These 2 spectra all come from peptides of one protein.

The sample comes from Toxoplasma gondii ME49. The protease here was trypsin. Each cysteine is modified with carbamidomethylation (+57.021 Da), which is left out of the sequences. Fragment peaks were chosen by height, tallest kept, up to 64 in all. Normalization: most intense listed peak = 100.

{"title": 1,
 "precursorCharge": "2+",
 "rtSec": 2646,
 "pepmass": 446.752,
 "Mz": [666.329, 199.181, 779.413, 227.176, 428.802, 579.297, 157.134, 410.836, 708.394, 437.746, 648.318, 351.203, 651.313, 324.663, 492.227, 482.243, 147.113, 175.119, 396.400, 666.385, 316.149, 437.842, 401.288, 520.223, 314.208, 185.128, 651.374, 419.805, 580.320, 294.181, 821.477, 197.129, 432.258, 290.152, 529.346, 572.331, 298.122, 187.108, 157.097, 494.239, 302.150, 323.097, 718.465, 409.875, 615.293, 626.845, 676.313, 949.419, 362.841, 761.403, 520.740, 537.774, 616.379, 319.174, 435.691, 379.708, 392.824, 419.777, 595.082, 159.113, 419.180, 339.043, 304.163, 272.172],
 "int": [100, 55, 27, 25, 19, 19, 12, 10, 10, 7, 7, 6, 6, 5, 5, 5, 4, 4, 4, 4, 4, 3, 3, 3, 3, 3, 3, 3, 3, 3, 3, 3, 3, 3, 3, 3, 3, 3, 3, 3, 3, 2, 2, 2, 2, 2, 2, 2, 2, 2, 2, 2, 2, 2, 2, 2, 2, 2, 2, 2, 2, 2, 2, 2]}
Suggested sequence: LLSPMGFK
Est. probability: 99%
Close rivals: n/a
Peak identities:
mz,ion
147.113,y1
199.181,a2
227.176,b2
290.152,y5^2+
294.181,y2
314.208,b3
324.663,y6-18^2+
351.203,y3
437.746,prec-18^2+
482.243,y4
579.297,y5
648.318,y6-18
666.329,y6
761.403,y7-18
779.413,y7

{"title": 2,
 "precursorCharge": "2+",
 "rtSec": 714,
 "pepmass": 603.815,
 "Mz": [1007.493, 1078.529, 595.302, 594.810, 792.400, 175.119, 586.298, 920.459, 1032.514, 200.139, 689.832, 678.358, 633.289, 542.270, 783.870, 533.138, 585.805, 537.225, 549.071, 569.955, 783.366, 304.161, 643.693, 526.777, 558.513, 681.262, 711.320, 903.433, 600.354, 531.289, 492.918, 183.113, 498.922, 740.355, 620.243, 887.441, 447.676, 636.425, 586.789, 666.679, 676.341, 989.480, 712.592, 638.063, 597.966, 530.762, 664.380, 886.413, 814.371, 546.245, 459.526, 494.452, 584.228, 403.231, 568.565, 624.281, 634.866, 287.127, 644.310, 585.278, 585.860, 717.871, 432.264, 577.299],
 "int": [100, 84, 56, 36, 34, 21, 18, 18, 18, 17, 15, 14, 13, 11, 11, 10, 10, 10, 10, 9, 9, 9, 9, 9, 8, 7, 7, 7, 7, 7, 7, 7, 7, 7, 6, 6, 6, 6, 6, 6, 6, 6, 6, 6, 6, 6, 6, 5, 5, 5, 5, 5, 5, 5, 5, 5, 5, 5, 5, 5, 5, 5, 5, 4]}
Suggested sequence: KASQNFQVER
Est. probability: 99%
Close rivals: n/a
Peak identities:
mz,ion
175.119,y1
183.113,b2-17
200.139,b2
304.161,y2
403.231,y3
530.762,y9-18^2+
531.289,y4
594.810,prec-18^2+
595.302,prec-17^2+
676.341,b6
678.358,y5
792.400,y6
903.433,y7-17
920.459,y7
989.480,y8-18
1007.493,y8
1032.514,b9
1078.529,y9

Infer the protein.
Glutamate/leucine/phenylalanine/valine dehydrogenase family protein (TGME49_249390, S8EVN8).

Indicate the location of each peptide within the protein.
KASQNFQVER (283-292), LLSPMGFK (921-928).

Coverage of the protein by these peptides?
Out of 1206 residues, 18; that is 1%.